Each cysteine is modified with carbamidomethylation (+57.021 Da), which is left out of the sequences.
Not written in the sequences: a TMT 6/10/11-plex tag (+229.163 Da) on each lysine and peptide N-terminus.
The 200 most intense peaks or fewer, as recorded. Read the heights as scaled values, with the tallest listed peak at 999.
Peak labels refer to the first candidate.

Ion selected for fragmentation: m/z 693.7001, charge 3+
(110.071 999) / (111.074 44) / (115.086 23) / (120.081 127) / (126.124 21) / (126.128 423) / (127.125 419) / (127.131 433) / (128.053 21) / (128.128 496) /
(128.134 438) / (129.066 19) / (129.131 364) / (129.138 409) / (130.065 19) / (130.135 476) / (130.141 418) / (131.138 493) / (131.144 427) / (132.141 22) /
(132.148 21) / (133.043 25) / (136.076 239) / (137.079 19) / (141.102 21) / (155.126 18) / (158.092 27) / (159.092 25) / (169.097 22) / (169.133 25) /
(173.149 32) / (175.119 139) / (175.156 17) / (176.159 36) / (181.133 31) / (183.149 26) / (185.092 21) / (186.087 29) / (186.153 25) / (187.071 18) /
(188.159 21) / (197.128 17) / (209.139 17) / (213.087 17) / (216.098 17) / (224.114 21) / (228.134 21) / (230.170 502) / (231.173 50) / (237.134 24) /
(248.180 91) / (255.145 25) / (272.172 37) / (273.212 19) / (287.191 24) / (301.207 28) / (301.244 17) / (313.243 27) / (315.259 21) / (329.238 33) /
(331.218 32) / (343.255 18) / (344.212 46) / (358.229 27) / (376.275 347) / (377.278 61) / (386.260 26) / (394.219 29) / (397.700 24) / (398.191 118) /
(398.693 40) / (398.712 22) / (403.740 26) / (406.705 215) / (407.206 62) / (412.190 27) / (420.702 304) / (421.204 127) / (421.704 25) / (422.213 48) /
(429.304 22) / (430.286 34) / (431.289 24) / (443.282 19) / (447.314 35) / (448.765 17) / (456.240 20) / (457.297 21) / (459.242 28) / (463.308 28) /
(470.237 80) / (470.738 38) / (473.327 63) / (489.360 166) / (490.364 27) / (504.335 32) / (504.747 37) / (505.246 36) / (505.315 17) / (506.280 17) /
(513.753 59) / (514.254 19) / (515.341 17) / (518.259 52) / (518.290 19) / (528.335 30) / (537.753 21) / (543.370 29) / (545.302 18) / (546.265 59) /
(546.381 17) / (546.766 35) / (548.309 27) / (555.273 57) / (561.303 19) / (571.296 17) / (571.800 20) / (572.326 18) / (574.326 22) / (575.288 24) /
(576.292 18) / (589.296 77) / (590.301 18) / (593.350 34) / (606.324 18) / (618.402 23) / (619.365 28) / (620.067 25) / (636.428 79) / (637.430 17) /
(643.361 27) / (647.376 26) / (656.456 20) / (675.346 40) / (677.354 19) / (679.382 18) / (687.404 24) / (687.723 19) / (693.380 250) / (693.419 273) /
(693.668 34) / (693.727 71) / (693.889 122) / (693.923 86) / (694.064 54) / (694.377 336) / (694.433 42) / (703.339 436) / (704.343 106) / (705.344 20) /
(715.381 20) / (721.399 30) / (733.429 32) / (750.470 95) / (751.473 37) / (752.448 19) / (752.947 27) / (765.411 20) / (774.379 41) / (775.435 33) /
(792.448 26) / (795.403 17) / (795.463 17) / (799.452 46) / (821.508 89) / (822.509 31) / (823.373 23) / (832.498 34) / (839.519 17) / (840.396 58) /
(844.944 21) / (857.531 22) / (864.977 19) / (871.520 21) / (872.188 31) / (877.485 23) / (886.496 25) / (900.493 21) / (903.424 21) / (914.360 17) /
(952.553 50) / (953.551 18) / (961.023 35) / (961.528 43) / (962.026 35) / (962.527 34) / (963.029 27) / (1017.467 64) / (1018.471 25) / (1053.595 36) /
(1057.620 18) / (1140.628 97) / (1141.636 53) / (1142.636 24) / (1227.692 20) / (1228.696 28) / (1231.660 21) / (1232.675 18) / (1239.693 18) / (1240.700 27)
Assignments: 110.071 H immonium; 111.074 H immonium isotope; 120.081 F immonium; 126.124 reporter; 126.128 reporter; 127.125 reporter; 127.131 reporter; 128.128 reporter; 128.134 reporter; 129.131 reporter; 129.138 reporter; 130.135 reporter; 130.141 reporter; 131.138 reporter; 131.144 reporter; 132.141 reporter isotope; 132.148 reporter isotope; 133.043 C(cam) immonium; 158.092 int(AN-CO); 186.087 int(AN); 209.139 int(HV-CO); 230.170 whole tag; 231.173 whole tag isotope; 237.134 int(HV); 287.191 b1+; 358.229 b2+; 376.275 y1+; 377.278 y1+ isotope; 412.190 b6-NH3++; 420.702 b6++; 421.204 b6++ isotope; 421.704 b6++ 2nd isotope; 422.213 int(ANHV); 470.237 b7++; 470.738 b7++ isotope; 489.360 y2+; 490.364 y2+ isotope; 504.747 b8-H2O++; 505.246 b8-H2O++ isotope; 513.753 b8++; 514.254 b8++ isotope; 518.259 b3+; 555.273 b9-H2O++; 561.303 a4+; 589.296 b4+; 590.301 b4+ isotope; 636.428 y3+; 637.430 y3+ isotope; 675.346 a5+; 703.339 b5+; 704.343 b5+ isotope; 705.344 b5+ 2nd isotope; 750.470 y4+; 751.473 y4+ isotope; 821.508 y5+; 822.509 y5+ isotope; 823.373 b6-NH3+; 840.396 b6+; 952.553 y6+; 953.551 y6+ isotope; 1053.595 y7+; 1140.628 y8+; 1141.636 y8+ isotope; 1142.636 y8+ 2nd isotope; 1239.693 y9+; 1240.700 y9+ isotope
Interpretation: GACANHVSTMANFLK, probability 99%
Modified residues: only the fixed ones | Elemental formula: C84[13C]8H149N23[15N]2O25S2 | Error: -1.1 ppm | Intensity explained: 65% | Cleavages seen: 14 of 14 | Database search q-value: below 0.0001 | Protein: Drebrin-like protein (Dbnl, Q62418) | Organism: Mus musculus | Observed mass: 2078.078 Da

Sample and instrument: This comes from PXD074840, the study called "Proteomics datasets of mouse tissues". The sample was obtained from Mus musculus. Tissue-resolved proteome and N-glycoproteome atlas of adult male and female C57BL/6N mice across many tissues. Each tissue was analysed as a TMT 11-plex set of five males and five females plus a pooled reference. The sample: strain: C57BL/6N; sex: male and female mixed in TMT set. enzyme=trypsin. These are HCD spectra acquired on Orbitrap Exploris 240.